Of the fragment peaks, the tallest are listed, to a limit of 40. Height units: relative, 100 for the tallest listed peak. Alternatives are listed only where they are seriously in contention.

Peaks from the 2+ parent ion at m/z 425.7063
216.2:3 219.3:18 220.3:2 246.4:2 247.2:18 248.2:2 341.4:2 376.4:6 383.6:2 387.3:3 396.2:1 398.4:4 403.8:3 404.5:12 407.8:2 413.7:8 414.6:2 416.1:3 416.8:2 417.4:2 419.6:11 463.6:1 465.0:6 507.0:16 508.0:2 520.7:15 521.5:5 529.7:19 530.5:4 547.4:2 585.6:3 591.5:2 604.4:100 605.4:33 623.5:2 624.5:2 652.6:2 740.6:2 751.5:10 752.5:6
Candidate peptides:
* VFGDDAAR (99%)
Mods: none; Formula: C36H55N11O13; Precursor error: -0.0 ppm; Bond coverage: 4 of 7; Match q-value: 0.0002; Precursor neutral mass: 849.398 Da
Identified fragments: 246.4 y2; 547.4 y5; 604.4 y6; 751.5 y7; 376.4 y7²⁺; 247.2 b2; 219.3 a2; 416.8 parent-H2O²⁺; 752.5 y7+i

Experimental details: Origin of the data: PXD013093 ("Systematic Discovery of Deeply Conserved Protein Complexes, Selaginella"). Taxon: Selaginella moellendorffii. Recorded for this sample: run type: fraction series; material: green tissue; extract: native protein extract, size exclusion chromatography; fraction: SEC fraction 05. Peptides were generated by digestion with trypsin. MS used: Orbitrap Fusion Lumos. Fragment masses are of low resolution, good to about 0.5 m/z.